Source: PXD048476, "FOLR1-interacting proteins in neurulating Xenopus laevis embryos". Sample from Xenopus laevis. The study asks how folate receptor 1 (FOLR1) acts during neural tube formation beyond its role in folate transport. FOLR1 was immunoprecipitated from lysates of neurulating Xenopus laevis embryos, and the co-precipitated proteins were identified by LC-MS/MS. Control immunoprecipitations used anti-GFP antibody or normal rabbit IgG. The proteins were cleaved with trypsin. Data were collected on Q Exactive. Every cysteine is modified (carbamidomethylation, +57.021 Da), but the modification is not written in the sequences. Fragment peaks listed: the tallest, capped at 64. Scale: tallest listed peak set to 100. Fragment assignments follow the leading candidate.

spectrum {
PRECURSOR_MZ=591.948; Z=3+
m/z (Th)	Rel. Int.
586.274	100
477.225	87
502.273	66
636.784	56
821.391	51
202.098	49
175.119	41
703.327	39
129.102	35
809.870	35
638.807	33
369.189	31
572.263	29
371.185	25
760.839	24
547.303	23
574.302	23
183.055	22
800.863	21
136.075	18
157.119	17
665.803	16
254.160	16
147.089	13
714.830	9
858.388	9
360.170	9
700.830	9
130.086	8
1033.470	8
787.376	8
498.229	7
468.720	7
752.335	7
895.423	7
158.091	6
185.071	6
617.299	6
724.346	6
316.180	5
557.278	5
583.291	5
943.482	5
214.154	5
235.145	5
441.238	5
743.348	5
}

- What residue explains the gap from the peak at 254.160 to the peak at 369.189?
  The distance between the peaks is 115.029, which fits the residue mass of aspartate (D), 115.027.

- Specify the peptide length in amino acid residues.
  16 residues long.

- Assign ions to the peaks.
  158.091,y1-NH3+
175.119,y1+
254.160,b2+
369.189,b3+
371.185,b6++
477.225,b8++
498.229,b4+
502.273,y5+
586.274,precursor-NH3+++
617.299,y6+
636.784,b11++
638.807,y12++
703.327,y13++
714.830,b13++
760.839,y14++
821.391,y8+
1033.470,y10+

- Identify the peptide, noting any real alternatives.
  1) RPDESRPDGFDGVGNR (99%)

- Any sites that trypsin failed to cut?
  No missed sites.

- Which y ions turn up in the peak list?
  y1, y5, y6, y8, y10, y12, y13 and y14.